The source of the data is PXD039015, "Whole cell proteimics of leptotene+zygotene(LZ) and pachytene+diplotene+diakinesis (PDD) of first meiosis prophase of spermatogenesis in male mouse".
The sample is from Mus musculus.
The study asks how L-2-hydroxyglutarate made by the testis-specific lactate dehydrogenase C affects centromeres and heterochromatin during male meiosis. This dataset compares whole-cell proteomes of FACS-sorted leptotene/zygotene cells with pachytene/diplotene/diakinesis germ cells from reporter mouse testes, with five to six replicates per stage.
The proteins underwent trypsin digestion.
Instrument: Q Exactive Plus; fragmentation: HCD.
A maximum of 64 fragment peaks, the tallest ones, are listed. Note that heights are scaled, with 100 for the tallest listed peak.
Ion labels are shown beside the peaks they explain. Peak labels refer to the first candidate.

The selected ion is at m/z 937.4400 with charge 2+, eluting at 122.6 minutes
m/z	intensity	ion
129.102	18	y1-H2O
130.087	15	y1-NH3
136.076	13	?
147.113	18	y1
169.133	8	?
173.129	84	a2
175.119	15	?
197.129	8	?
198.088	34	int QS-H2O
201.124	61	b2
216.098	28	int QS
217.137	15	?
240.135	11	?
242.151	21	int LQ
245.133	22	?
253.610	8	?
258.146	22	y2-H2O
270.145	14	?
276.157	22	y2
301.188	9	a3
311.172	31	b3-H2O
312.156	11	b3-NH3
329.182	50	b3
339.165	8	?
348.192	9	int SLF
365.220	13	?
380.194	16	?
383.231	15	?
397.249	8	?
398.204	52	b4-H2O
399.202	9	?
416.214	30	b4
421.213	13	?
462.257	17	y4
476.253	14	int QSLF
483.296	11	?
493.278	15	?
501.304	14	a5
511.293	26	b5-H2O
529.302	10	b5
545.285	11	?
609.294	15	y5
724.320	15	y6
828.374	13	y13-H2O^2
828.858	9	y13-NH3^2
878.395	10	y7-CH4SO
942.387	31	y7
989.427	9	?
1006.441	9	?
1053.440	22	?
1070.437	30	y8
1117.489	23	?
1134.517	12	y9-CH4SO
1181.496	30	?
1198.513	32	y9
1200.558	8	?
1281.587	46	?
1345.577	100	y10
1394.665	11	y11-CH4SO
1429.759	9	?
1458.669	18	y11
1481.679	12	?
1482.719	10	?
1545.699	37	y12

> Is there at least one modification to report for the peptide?
The answer is yes: dioxidation on W9 and oxidation on M11.

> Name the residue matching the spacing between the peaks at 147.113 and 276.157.
The interval measures 129.044 and matches glutamate (E), residue mass 129.043.

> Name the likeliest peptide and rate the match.
SLQSLFQQW(+31.99)DM(+15.99)SVEK, 0.90

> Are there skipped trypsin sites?
No missed sites.

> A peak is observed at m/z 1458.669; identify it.
The ion at m/z 1458.669 is y11, corresponding to the last 11 residues (LFQQWDMSVEK), charge 1+.

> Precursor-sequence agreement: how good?
The m/z calculates to 937.4355, so the error is +4.8 ppm.

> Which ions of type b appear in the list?
b2, b3, b4 and b5.